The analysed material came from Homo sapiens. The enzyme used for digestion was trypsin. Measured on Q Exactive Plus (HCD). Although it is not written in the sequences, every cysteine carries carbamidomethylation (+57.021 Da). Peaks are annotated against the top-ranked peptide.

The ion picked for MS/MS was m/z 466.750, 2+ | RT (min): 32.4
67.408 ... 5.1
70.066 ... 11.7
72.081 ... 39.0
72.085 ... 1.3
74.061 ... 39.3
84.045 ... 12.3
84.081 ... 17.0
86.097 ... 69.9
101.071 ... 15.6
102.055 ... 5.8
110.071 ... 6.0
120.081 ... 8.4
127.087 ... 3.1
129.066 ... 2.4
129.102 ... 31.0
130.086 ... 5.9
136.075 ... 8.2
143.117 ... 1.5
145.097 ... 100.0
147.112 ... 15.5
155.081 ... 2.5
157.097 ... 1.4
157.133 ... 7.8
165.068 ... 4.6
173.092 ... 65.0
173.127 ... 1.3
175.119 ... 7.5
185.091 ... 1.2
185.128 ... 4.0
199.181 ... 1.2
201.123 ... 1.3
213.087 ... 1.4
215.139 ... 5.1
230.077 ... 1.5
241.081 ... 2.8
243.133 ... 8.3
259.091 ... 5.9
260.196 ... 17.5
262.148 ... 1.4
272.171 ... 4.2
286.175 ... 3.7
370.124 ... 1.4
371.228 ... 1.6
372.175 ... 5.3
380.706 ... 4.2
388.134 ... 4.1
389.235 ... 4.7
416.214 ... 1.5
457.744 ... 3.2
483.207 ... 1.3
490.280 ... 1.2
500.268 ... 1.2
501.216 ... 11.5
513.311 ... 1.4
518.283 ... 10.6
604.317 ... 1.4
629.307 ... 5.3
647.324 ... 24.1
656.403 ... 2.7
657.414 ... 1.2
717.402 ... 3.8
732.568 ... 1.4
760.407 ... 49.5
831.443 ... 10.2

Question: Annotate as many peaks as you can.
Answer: y1 147.112; y2 260.196; y3 389.235; y4 518.283; y5 647.324; y6 760.407; y6++ 380.706; y7 831.443; b2 173.092; b3 286.175; y1-H2O 129.102; y1-NH3 130.086; y3-H2O 371.228; y4-H2O 500.268; y5-H2O 629.307; b2-H2O 155.081; a1 74.061; a2 145.097; parent-H2O++ 457.744; AL-CO internal 157.133; AL internal 185.128; LE-CO internal 215.139; EE-H2O internal 241.081; LE internal 243.133; EE internal 259.091; EEE-H2O internal 370.124; LEE internal 372.175; EEE internal 388.134; LEEE internal 501.216; Imm-E-H2O 84.045; Imm-K-NH3 84.081; Imm-L/I 86.097; Imm-E 102.055

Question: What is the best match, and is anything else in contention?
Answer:
1) TALEEEIK - very high